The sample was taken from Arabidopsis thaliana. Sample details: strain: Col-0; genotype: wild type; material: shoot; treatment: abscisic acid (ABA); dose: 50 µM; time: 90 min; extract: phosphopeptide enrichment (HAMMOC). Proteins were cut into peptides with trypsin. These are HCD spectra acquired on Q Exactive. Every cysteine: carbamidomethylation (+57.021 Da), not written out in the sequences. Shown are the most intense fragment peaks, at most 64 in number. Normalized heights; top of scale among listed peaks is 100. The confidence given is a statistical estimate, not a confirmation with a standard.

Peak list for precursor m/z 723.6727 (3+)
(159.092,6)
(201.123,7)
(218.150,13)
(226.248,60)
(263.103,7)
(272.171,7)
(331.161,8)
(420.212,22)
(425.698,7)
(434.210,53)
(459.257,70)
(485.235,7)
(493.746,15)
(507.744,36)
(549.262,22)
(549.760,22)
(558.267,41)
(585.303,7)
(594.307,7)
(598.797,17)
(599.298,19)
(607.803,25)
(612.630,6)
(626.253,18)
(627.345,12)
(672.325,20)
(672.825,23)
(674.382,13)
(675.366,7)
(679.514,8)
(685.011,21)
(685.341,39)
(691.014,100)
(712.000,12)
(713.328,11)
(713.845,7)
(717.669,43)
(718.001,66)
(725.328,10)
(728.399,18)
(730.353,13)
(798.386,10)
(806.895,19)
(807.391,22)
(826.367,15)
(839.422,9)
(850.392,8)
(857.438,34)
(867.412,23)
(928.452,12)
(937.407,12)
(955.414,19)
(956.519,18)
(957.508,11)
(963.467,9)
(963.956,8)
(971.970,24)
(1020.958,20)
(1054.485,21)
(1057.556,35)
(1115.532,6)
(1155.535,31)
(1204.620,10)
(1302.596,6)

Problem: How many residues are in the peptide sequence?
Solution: 19 residues long.

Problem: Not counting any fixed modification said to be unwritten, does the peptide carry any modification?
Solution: Yes, the peptide is modified: phosphorylation on S14.

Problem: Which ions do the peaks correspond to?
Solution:
y2 218.15
y5 459.26
y6 626.25
y7 725.33
y8 826.37
y9 955.41
y10 1054.49
y11 1155.54
y12 1302.60
y18^2 1020.96
b3 331.16
b6 730.35
b7 867.41
b7^2 434.21
b8^2 507.74
b9 1115.53
b9^2 558.27
b10^2 607.80
b11^2 672.33
y2-NH3 201.12
y7-H3PO4 627.35
y8-H3PO4 728.40
y9-H3PO4 857.44
y9-H2O 937.41
y11-H3PO4 1057.56
y12-H3PO4 1204.62
y17-H3PO4^2 928.45
y18-H3PO4^2 971.97
b6-NH3 713.33
b7-NH3 850.39
b7-NH3^2 425.70
b9-H2O^2 549.26
b9-NH3^2 549.76
b10-H2O^2 598.80
b12-H2O^2 713.85
b14-H3PO4^2 806.90
a7 839.42
parent-H3PO4^3 691.01
parent-H2O^3 717.67
parent-NH3^3 718.00
imm. W 159.09
b10-H2O^2+i 599.30
b11^2+i 672.83
b14-H3PO4^2+i 807.39

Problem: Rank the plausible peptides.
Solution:
#1 KSDVWNHFTVETVS[+79.9663]PGSAK [very high]